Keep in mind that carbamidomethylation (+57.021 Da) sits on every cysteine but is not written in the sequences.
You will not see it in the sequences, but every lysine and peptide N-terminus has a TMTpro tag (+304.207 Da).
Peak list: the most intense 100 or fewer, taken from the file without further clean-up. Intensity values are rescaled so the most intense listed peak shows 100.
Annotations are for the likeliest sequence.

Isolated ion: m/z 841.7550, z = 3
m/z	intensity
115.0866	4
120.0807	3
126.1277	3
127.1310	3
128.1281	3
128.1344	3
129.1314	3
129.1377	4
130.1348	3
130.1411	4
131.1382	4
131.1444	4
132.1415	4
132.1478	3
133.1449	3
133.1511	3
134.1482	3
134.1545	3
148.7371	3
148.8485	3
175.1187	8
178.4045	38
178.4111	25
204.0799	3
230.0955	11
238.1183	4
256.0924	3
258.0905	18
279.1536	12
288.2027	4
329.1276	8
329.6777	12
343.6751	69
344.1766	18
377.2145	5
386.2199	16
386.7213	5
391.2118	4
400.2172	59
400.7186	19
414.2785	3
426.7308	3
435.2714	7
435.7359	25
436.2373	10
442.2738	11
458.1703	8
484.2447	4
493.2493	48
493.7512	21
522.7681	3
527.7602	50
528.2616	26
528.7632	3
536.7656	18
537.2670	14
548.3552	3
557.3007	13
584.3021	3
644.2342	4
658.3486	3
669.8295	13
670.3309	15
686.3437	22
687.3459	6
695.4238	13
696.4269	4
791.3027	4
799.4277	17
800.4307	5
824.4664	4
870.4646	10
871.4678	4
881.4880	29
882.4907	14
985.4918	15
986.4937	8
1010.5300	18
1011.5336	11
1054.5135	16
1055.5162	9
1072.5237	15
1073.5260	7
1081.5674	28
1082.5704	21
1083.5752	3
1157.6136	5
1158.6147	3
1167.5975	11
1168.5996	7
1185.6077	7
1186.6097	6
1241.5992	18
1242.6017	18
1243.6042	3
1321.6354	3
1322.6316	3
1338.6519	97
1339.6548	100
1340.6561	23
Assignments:
* 175.12 = y1 +R
* 288.20 = y2 +L
* 435.27 = y3 +F
* 548.36 = y4 +I
* 695.42 = y5 +F
* 824.47 = y6 +E
* 881.49 = y7 +G
* 1010.53 = y8 +E
* 1081.57 = y9 +A
* 1241.60 = y10 +C
* 1338.65 = y11 +P
* 669.83 = y11 2+
* 442.27 = b1 +H
* 557.30 = b2 +D
* 279.15 = b2 2+
* 686.34 = b3 +E
* 343.68 = b3 2+
* 799.43 = b4 +L
* 400.22 = b4 2+
* 870.46 = b5 +A
* 435.74 = b5 2+
* 985.49 = b6 +D
* 493.25 = b6 2+
* 1072.52 = b7 +S
* 536.77 = b7 2+
* 1185.61 = b8 +L
* 1321.64 = y11-NH3
* 391.21 = b4-H2O 2+
* 426.73 = b5-H2O 2+
* 484.24 = b6-H2O 2+
* 1054.51 = b7-H2O
* 527.76 = b7-H2O 2+
* 1167.60 = b8-H2O
* 584.30 = b8-H2O 2+
* 414.28 = a1
* 658.35 = a3
* 1157.61 = a8
* 230.10 = int(PC-CO)
* 258.09 = int(PC)
* 329.13 = int(PCA)
* 458.17 = int(PCAE)
* 537.27 = int(EFIF)
* 644.23 = int(PCAEGE)
* 120.08 = imm. F
* 126.13 = tag reporter
* 127.13 = tag reporter
* 128.13 = tag reporter
* 128.13 = tag reporter
* 129.13 = tag reporter
* 129.14 = tag reporter
* 130.13 = tag reporter
* 130.14 = tag reporter
* 131.14 = tag reporter
* 131.14 = tag reporter
* 132.14 = tag reporter
* 132.15 = tag reporter
* 133.14 = tag reporter
* 133.15 = tag reporter
* 134.15 = tag reporter
* 134.15 = tag reporter
* 344.18 = b3 2+ isotope
* 400.72 = b4 2+ isotope
* 436.24 = b5 2+ isotope
* 493.75 = b6 2+ isotope
* 528.26 = b7-H2O 2+ isotope
* 528.76 = b7-H2O 2+ 2nd isotope
* 670.33 = y11 2+ isotope
* 687.35 = b3 isotope
* 696.43 = y5 isotope
* 800.43 = b4 isotope
* 871.47 = b5 isotope
* 882.49 = y7 isotope
* 986.49 = b6 isotope
* 1011.53 = y8 isotope
* 1055.52 = b7-H2O isotope
* 1073.53 = b7 isotope
* 1082.57 = y9 isotope
* 1083.58 = y9 2nd isotope
* 1158.61 = a8 isotope
* 1168.60 = b8-H2O isotope
* 1186.61 = b8 isotope
* 1242.60 = y10 isotope
* 1243.60 = y10 2nd isotope
* 1322.63 = y11-NH3 isotope
* 1339.65 = y11 isotope
* 1340.66 = y11 2nd isotope
Call: HDELADSLPCAEGEFIFLR - high
Molecular formula: C106[13C]7H172N26[15N]2O35S; Calculated mass: 2522.2436 Da; Matched intensity: 90%; Backbone bonds with an ion: 18 of 18; Order not shown by the fragments: none

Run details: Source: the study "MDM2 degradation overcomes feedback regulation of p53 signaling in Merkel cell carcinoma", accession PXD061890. The sample was taken from Homo sapiens. Proteins were subjected to digestion with trypsin. These are HCD spectra acquired on Orbitrap Fusion Lumos.